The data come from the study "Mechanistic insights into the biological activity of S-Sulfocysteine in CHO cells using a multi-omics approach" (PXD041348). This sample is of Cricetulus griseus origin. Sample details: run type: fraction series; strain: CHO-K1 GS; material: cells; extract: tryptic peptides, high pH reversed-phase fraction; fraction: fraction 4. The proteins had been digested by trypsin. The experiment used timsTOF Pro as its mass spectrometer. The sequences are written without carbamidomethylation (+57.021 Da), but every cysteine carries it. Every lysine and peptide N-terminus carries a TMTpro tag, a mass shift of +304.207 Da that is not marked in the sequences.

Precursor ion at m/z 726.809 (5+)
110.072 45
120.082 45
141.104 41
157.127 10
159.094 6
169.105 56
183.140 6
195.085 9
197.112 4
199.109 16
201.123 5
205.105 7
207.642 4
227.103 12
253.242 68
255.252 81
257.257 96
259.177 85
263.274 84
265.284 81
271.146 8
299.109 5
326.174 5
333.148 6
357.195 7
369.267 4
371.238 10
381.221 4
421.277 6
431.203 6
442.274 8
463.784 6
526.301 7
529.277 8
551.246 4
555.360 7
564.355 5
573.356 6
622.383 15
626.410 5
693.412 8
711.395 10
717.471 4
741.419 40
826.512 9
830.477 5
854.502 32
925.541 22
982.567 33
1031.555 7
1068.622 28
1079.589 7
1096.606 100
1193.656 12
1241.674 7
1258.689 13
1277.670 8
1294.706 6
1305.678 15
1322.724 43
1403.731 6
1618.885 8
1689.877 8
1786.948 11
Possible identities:
- HIADLAGNPEVILPVPAFNVINGGSHAGNK, near certain
Elemental formula: C151[13C]14H263N41[15N]4O46 | Theoretical neutral mass: 3628.9975 Da | Measured neutral mass: 3629.009 Da | Stretches of unproven order: A3-D4, I12-V15, F18-V20, I21-N22, G23-S25, G28-K30
Ion assignments:
110.072 45 imm. H
120.082 45 imm. F
141.104 41 ?
157.127 10 ?
159.094 6 ?
169.105 56 ?
183.140 6 ?
195.085 9 ?
197.112 4 ?
199.109 16 ?
201.123 5 ?
205.105 7 ?
207.642 4 ?
227.103 12 ?
253.242 68 ?
255.252 81 ?
257.257 96 ?
259.177 85 ?
263.274 84 ?
265.284 81 ?
271.146 8 ?
299.109 5 ?
326.174 5 ?
333.148 6 ?
357.195 7 ?
369.267 4 ?
371.238 10 ?
381.221 4 ?
421.277 6 ?
431.203 6 ?
442.274 8 b1
463.784 6 ?
526.301 7 ?
529.277 8 internal-PAFNV
551.246 4 ?
555.360 7 b2
564.355 5 ?
573.356 6 ?
622.383 15 y3
626.410 5 ?
693.412 8 y4
711.395 10 b11(2+)
717.471 4 ?
741.419 40 b4
826.512 9 a5
830.477 5 y5
854.502 32 b5
925.541 22 b6
982.567 33 b7
1031.555 7 y8
1068.622 28 ?
1079.589 7 b8-NH3
1096.606 100 b8
1193.656 12 b9
1241.674 7 y10-NH3
1258.689 13 y10
1277.670 8 ?
1294.706 6 a10
1305.678 15 b10-NH3
1322.724 43 b10
1403.731 6 ?
1618.885 8 y13
1689.877 8 y14
1786.948 11 y15